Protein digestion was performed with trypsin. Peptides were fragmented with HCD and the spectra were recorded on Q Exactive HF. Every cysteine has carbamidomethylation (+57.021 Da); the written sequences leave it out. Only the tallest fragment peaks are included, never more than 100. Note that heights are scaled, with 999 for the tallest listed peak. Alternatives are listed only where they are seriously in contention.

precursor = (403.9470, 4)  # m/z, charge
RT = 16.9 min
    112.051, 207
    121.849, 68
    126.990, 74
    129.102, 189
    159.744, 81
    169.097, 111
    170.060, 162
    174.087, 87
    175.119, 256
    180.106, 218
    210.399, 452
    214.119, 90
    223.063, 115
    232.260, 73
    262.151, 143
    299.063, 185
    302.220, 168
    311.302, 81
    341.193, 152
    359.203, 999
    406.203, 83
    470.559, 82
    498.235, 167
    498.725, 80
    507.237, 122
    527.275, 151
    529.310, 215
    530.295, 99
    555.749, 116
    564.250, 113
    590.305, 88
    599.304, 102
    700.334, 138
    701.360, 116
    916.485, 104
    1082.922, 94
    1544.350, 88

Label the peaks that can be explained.
y1 = 175.119; y3++ = 180.106; b2 = 214.119; y2 = 262.151; y3-H2O = 341.193; y3 = 359.203; y10++ = 527.275; y5 = 529.310; y12++ = 599.304; y14++ = 700.334; y7 = 701.360; y9 = 916.485

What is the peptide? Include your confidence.
VNSDGSHSKGDGIPSR (99%)